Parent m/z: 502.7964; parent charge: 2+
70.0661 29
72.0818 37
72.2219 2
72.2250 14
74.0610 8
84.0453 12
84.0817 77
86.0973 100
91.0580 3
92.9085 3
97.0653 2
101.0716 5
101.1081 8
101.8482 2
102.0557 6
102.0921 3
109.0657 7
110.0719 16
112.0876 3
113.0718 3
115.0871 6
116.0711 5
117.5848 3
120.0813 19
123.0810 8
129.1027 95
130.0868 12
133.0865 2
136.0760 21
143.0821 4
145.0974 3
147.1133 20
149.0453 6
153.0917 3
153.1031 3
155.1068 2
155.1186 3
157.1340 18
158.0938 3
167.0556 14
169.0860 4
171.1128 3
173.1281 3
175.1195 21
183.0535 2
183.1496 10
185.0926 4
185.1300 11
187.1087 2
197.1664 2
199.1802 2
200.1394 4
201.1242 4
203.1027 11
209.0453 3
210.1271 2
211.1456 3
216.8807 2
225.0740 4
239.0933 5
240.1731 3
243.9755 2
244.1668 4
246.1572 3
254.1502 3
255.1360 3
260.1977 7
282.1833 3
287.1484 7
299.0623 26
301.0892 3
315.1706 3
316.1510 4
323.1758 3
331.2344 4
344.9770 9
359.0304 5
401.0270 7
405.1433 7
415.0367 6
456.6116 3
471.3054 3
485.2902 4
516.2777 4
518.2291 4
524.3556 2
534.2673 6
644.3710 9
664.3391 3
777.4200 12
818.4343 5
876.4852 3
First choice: KVLSDMAIK
Reliability: 0.99
PTMs: none | Chemical formula: C44H81N11O13S | From protein: Large ribosomal subunit protein bL20 (rplT, A0A0K2G7B9) | Observed mass: 1003.578 Da | Residues the ladder does not order: S4-M6
Peak labels: imm. V = 72.0818; imm. K-NH3 = 84.0817; imm. L/I = 86.0973; a1+ = 101.1081; y1-H2O+ = 129.1027; y1-NH3+ = 130.0868; y1+ = 147.1133; b2-NH3+ = 211.1456; y2+ = 260.1977; int(LSD) = 316.1510; y3+ = 331.2344; int(SDMA) = 405.1433; y6+ = 664.3391; y7+ = 777.4200; y8+ = 876.4852

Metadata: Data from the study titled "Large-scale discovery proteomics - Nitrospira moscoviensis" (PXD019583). The sample was obtained from Nitrospira moscoviensis. Proteins were subjected to digestion with trypsin. What were the spectra measured on? Q Exactive.